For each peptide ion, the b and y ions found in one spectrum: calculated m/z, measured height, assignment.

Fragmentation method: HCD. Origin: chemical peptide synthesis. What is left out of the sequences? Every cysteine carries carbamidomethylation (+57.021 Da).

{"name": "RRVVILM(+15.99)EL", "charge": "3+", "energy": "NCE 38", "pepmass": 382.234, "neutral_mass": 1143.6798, "mz_values": [132.102,157.108,206.643,256.177,312.719,369.261,442.779,511.346,624.430,737.514,884.550], "intensity_values": [30.7,6.7,6.9,37.2,90.7,100.0,10.0,12.3,26.8,11.8,1.3], "ann": ["y(1)","b(2)²⁺","b(3)²⁺","b(4)²⁺","b(5)²⁺","b(6)²⁺","b(7)²⁺","b(4)","b(5)","b(6)","b(7)"]}

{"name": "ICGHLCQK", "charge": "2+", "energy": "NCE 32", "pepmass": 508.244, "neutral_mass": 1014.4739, "mz_values": [147.113,274.122,343.176,435.202,451.702,468.202,548.286,741.317,742.366,902.397], "intensity_values": [15.0,19.1,21.5,27.6,100.0,25.6,16.8,14.7,67.2,41.4], "ann": ["y(1)","b(2)","y(5)²⁺","y(3)","y(7)²⁺","b(4)","y(4)","b(6)","y(6)","y(7)"]}

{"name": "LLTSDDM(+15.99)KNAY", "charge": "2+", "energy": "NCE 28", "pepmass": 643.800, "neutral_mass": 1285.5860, "mz_values": [182.081,227.175,253.118,328.223,367.161,415.255,436.676,460.723,480.192,495.256,517.745,530.716,553.263,587.258,642.292,645.309,757.319,792.344,872.345,920.439,959.378,1034.482,1060.425,1105.519,1173.509], "intensity_values": [35.3,100.0,15.5,21.3,2.3,1.4,0.5,0.9,2.8,11.4,8.3,18.3,13.5,3.7,9.6,1.4,8.8,2.3,12.7,3.8,24.7,5.1,56.1,6.8,4.7], "ann": ["y(1)","b(2)","y(2)","b(3)","y(3)","b(4)","y(7)²⁺","b(8)²⁺","y(8)²⁺","y(4)","b(9)²⁺","y(9)²⁺","b(10)²⁺","y(10)²⁺","y(5)","b(6)","y(6)","b(7)","y(7)","b(8)","y(8)","b(9)","y(9)","b(10)","y(10)"]}

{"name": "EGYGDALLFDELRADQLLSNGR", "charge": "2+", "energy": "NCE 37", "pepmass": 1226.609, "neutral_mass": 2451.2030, "mz_values": [175.119,187.071,232.140,346.183,407.156,433.215,522.183,546.299,593.220,621.849,659.383,686.371,706.304,743.884,787.442,817.418,873.960,902.469,930.502,966.021,973.506,1133.577,1162.088,1665.776], "intensity_values": [24.2,6.4,10.6,8.2,4.1,17.0,5.8,14.2,7.0,36.6,10.9,100.0,7.8,6.3,90.7,6.3,4.3,11.3,6.8,89.0,22.2,4.6,17.8,17.4], "ann": ["y(1)","b(2)","y(2)","y(3)","b(4)","y(4)","b(5)","y(5)","b(6)","y(11)²⁺","y(6)","y(12)²⁺","b(7)","y(13)²⁺","y(7)","y(14)²⁺","y(15)²⁺","y(8)","y(16)²⁺","y(17)²⁺","y(9)","y(20)²⁺","y(21)²⁺","b(15)"]}

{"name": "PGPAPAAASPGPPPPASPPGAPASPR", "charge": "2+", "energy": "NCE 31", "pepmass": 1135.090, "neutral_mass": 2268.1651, "mz_values": [155.081,175.119,252.134,272.172,323.171,359.204,420.224,491.261,527.294,562.298,598.331,601.320,633.336,649.846,698.373,720.367,726.883,752.405,775.410,817.420,818.926,849.458,874.442,936.490,971.495,974.008,1007.527,1009.526,1058.053,1068.547,1086.563,1104.580,1165.600,1201.632,1298.685,1333.690,1395.738,1420.722,1452.759,1549.812,1636.844,1707.881,1742.886,1778.918,1849.956,1947.008], "intensity_values": [7.4,2.6,10.3,7.3,42.8,2.0,13.1,15.3,20.0,22.0,1.9,3.5,24.7,4.8,16.2,46.8,3.6,7.5,17.7,9.2,4.2,50.3,13.3,12.6,6.1,29.9,1.7,2.5,10.8,4.0,13.6,7.5,3.2,17.2,23.6,3.9,32.7,13.2,23.5,100.0,31.9,15.2,3.4,5.9,3.9,8.4], "ann": ["b(2)","y(1)","b(3)","y(2)","b(4)","y(3)","b(5)","b(6)","y(5)","b(7)","y(6)","y(13)²⁺","b(8)","y(14)²⁺","y(15)²⁺","b(9)","y(16)²⁺","y(8)","y(17)²⁺","b(10)","y(18)²⁺","y(9)","b(11)","y(10)","b(12)","y(22)²⁺","y(11)","y(23)²⁺","y(24)²⁺","b(13)","y(25)²⁺","y(12)","b(14)","y(13)","y(14)","b(16)","y(15)","b(17)","y(16)","y(17)","y(18)","y(19)","b(21)","y(20)","y(21)","y(22)"]}

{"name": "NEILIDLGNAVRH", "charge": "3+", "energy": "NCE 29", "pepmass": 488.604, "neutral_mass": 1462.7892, "mz_values": [156.077,206.127,241.645,244.093,298.667,312.178,327.178,357.177,383.720,411.246,441.233,470.261,482.283,497.775,554.317,583.345,596.326,610.859,653.348,675.380,698.372,766.432,868.477,881.459,994.543,1107.627], "intensity_values": [27.0,0.6,2.9,86.3,6.2,12.6,11.9,41.4,29.7,19.1,52.7,7.9,18.4,76.4,100.0,2.0,18.6,45.6,60.4,4.9,4.0,21.7,0.6,49.8,17.3,2.2], "ann": ["y(1)","y(3)²⁺","y(4)²⁺","b(2)","y(5)²⁺","y(2)","y(6)²⁺","b(3)","y(7)²⁺","y(3)","y(8)²⁺","b(4)","y(4)","y(9)²⁺","y(10)²⁺","b(5)","y(5)","y(11)²⁺","y(6)","y(12)²⁺","b(6)","y(7)","b(8)","y(8)","y(9)","y(10)"]}

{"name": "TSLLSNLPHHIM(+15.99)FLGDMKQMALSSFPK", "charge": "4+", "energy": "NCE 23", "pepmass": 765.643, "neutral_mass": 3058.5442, "mz_values": [147.113,189.087,244.166,302.171,415.255,502.287,634.331,678.382,720.355,727.371,729.414,754.390,777.720,815.414,850.431,853.429,861.436,880.460,882.439,890.446,896.956,920.134,957.829,1026.524], "intensity_values": [5.4,28.1,16.1,33.9,14.3,5.2,36.6,8.2,12.7,10.5,9.9,17.6,48.0,14.8,8.0,26.3,11.1,16.3,100.0,10.4,22.6,47.0,28.3,11.5], "ann": ["y(1)","b(2)","y(2)","b(3)","b(4)","b(5)","y(11)²⁺","y(6)","y(13)²⁺","b(19)³⁺","b(7)","b(13)²⁺","y(20)³⁺","y(21)³⁺","y(15)²⁺","y(22)³⁺","b(23)³⁺","y(8)","y(23)³⁺","b(24)³⁺","b(16)²⁺","y(24)³⁺","y(25)³⁺","b(18)²⁺"]}

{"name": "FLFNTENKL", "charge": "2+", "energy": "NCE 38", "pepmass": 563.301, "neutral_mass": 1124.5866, "mz_values": [132.102,260.197,261.160,374.240,408.228,503.282,604.330,718.373,752.361,865.441,978.525], "intensity_values": [6.6,44.8,100.0,57.4,2.8,15.9,35.5,36.3,6.9,59.3,10.3], "ann": ["y(1)","y(2)","b(2)","y(3)","b(3)","y(4)","y(5)","y(6)","b(6)","y(7)","y(8)"]}

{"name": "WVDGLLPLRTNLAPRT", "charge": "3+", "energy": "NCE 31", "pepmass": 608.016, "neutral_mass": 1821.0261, "mz_values": [120.066,286.155,373.219,401.182,444.257,458.203,464.770,521.312,557.341,569.838,626.380,671.383,682.922,684.372,711.433,768.946,772.431,773.941,818.481], "intensity_values": [0.3,7.5,1.0,1.3,0.8,0.7,0.5,0.6,0.4,23.6,17.6,0.4,4.5,0.3,33.0,100.0,0.7,1.0,21.4], "ann": ["y(1)","b(2)","y(3)","b(3)","y(4)","b(4)","y(8)²⁺","y(9)²⁺","y(5)","y(10)²⁺","y(11)²⁺","y(6)","y(12)²⁺","b(6)","y(13)²⁺","y(14)²⁺","y(7)","b(14)²⁺","y(15)²⁺"]}